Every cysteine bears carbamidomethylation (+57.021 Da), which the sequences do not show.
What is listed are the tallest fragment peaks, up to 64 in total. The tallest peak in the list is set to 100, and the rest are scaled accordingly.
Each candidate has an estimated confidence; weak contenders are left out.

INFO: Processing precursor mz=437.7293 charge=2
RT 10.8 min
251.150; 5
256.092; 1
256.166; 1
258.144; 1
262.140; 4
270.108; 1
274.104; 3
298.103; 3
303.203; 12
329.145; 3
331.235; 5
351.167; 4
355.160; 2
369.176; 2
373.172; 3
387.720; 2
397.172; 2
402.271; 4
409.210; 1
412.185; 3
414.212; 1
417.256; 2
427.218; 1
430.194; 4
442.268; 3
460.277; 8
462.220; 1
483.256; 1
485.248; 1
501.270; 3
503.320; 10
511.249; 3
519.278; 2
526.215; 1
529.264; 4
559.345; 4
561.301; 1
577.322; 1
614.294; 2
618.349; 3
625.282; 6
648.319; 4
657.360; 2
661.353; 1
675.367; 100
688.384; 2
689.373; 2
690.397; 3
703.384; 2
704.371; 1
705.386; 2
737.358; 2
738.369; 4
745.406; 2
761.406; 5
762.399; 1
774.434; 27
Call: EGEVEIAK (prob. 90%)
Modifications: none
Chemical formula: C37H63N9O15
Monoisotopic mass: 873.4444 Da
Precursor error: -0.4 ppm
Explained intensity: 11%
Backbone bonds with an ion: 5 of 7
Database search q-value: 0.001
Stretches of unproven order: I6-K8
Annotated peaks: y4 (460.277); y3 (331.235); y5 (559.345); y4-18 (442.268); b3-18 (298.103); b4-18 (397.172); y7 (745.406); y6 (688.384); b5-18 (526.215)
Likely interfering peptide: HIYAEDK (2+, m/z 438.22): b2 (251.150); y2 (262.140); b3 (414.212); y4 (462.220); b4 (485.248); b5 (614.294); y5 (625.282); y6 (738.369)

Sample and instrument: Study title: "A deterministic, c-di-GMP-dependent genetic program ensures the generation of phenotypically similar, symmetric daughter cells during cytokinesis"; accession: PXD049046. The origin of the sample is Myxococcus xanthus. Digestion: trypsin. The measurements used Orbitrap Exploris 480 as the mass spectrometer and HCD for fragmentation.